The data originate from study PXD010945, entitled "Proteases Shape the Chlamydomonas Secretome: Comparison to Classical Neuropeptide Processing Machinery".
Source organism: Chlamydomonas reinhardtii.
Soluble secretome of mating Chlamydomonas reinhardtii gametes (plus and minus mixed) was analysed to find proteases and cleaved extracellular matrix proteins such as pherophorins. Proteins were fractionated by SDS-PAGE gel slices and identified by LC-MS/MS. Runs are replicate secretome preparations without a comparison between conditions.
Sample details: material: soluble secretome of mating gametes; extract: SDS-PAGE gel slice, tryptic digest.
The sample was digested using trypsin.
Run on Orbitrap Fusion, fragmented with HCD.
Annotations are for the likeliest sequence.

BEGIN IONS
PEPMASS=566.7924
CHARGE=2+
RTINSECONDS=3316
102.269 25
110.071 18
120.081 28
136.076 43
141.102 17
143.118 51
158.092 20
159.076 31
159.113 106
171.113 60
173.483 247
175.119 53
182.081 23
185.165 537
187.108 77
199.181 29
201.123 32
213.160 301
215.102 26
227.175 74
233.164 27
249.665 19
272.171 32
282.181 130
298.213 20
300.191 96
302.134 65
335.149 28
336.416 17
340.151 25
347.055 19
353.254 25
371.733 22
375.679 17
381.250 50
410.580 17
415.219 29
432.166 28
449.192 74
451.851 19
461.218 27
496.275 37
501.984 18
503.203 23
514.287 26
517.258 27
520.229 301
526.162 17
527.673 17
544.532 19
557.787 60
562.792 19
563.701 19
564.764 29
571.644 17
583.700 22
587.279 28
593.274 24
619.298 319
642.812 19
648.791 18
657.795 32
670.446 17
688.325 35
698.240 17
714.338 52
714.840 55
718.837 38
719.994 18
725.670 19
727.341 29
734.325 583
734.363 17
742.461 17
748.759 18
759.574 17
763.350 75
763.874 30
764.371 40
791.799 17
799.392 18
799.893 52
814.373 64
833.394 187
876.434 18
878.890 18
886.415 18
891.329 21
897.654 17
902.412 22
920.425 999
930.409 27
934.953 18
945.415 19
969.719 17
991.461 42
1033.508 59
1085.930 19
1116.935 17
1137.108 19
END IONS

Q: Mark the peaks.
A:
  175.119 y1 +R
  335.149 y2 +C[Carbamidomethyl]
  449.192 y3 +N
  520.229 y4 +A
  619.298 y5 +V
  734.325 y6 +D
  833.394 y7 +V
  920.425 y8 +S
  1033.508 y9 +L
  517.258 y9++
  213.160 b2 +VL
  300.191 b3 +S
  514.287 b5 +VD
  158.092 y1-NH3
  432.166 y3-NH3
  503.203 y4-NH3
  902.412 y8-H2O
  282.181 b3-H2O
  381.250 b4-H2O
  496.275 b5-H2O
  185.165 a2
  557.787 precursor-H2O++
  143.118 int(VA-CO)
  159.113 int(SV-CO)
  171.113 int(VA)
  187.108 int(SV)
  201.123 int(LS)
  215.102 int(VD)
  302.134 int(SVD)
  415.219 int(LSVD)

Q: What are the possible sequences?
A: VLSVDVANC[Carbamidomethyl]R
Reliability: confident, 99%

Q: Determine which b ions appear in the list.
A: b2, b3 and b5.

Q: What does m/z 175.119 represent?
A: For m/z 175.119, the assignment is y1: the last residue (R), charge 1+.